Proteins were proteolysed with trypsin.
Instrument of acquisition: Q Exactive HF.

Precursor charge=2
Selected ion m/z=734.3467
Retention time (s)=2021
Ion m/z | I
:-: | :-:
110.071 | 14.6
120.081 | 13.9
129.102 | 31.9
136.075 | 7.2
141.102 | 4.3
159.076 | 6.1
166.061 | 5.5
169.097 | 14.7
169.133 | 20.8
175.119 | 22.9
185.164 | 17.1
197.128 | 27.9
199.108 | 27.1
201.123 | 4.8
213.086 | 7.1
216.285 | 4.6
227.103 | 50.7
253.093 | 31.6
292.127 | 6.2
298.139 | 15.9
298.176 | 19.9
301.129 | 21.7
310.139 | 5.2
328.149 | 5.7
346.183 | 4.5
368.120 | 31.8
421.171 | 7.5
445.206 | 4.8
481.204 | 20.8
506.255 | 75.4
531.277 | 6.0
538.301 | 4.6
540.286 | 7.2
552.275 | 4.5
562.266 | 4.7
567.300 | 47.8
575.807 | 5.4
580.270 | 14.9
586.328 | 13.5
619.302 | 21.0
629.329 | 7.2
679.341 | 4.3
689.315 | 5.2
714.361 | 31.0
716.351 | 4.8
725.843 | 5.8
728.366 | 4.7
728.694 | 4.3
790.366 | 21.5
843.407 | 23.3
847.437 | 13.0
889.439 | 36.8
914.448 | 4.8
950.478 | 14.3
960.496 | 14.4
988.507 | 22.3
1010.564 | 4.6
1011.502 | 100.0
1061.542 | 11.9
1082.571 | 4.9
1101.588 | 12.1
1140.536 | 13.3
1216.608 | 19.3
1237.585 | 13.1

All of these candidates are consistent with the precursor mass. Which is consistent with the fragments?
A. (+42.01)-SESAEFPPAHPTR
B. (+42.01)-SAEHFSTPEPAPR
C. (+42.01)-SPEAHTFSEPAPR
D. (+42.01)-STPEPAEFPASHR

Answer: D
b and y ions matched: 1 for A, 1 for B, 2 for C and 11 for D.

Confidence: 99%
Identified fragments:
1011.502,y9
506.255,y9 2+
567.300,y5
714.361,y6
843.407,y7
175.119,y1
619.302,y11 2+
298.139,int(EPA)
110.071,H immonium
120.081,F immonium
1140.536,y10
1237.585,y11
213.086,b2-H2O
725.843,precursor-NH3 2+
328.149,b3
310.139,b3-H2O
445.206,int(PAEF)
914.448,y8
562.266,y10-NH3 2+